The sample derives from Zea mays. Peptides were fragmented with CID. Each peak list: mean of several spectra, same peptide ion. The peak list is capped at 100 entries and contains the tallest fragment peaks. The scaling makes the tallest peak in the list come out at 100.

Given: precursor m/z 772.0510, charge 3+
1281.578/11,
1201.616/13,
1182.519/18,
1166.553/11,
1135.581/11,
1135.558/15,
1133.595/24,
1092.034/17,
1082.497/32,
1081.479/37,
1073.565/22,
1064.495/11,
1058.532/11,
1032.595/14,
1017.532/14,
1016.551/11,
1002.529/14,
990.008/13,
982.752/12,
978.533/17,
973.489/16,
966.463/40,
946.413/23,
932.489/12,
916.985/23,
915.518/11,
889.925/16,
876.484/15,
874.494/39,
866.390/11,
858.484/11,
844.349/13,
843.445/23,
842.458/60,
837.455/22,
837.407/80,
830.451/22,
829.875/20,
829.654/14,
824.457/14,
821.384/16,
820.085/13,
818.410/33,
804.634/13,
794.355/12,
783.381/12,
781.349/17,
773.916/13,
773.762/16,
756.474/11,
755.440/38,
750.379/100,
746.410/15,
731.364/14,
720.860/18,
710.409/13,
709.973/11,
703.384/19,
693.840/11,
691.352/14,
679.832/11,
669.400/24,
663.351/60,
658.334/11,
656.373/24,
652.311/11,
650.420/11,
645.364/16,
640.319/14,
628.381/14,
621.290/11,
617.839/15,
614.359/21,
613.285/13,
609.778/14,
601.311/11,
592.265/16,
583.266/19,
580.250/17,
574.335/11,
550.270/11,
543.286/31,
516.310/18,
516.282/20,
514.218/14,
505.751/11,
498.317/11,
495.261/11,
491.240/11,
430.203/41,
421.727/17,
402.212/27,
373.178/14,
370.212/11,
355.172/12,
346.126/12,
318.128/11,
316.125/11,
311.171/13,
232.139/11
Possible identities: {"GAMGILLVYDVTDESSFNNIR": "very strong"}
Mods: none | Chemical formula: C101H160N26O34S | Calculated mass: 2313.1311 Da | Matched intensity: 32% | Cleavages seen: 12 of 20 | Stretches of unproven order: G1-I5, Y9-D10, N18-R21
Annotated peaks: 402.212 a5; 430.203 b5; 491.240 int(LVYD); 516.282 y4; 543.286 b6; 628.381 a7; 656.373 b7; 663.351 y5; 750.379 y6; 755.440 b8; 829.875 y14++; 837.407 y7; 966.463 y8; 1081.479 y9; 1082.497 y9 M+1; 1182.519 y10; 1281.578 y11